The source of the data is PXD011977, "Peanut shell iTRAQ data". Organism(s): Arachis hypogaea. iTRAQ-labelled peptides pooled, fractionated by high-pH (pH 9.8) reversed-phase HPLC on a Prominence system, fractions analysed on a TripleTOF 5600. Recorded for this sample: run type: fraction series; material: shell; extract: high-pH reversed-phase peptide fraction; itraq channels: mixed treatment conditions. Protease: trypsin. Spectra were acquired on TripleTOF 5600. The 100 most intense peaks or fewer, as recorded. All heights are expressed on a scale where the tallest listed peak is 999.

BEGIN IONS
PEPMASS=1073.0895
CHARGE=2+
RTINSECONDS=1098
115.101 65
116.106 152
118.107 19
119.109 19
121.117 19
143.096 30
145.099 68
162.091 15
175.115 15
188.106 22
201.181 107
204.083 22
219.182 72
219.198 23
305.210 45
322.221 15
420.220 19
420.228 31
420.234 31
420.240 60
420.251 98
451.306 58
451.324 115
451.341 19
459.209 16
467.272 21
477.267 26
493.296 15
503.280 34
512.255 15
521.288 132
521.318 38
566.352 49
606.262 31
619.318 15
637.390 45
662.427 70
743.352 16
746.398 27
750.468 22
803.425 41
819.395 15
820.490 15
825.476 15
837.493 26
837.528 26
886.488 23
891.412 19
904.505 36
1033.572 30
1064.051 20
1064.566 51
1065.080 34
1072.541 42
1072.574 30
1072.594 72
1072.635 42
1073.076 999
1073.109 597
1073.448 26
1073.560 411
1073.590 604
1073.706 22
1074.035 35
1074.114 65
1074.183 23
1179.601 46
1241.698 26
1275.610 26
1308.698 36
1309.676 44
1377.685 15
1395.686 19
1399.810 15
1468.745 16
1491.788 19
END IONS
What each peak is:
451.324	y1 +K[iTRAQ8plex]
566.352	y2 +D
637.390	y3 +A
750.468	y4 +L
837.493	y5 +S
1241.698	y8 +QFE
420.240	b1 +[iTRAQ8plex]-D
521.288	b2 +T
746.398	b4 +PQ
803.425	b5 +G
1179.601	b8 +TQF
1395.686	b10 +ES
820.490	y5-NH3
503.280	b2-H2O
1377.685	b10-H2O
493.296	a2
1064.051	precursor-H2O++
1064.566	precursor-NH3++
1073.076	precursor++
115.101	tag reporter
116.106	tag reporter
118.107	tag reporter
119.109	tag reporter
121.117	tag reporter
ID: [iTRAQ8plex]-DTPQGTQFESLADK[iTRAQ8plex]
Estimated probability: 99%
Chemical formula: C79[13C]14H149N23[15N]2O32
Share of listed intensity explained: 38%
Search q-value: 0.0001
Measured neutral mass: 2144.164 Da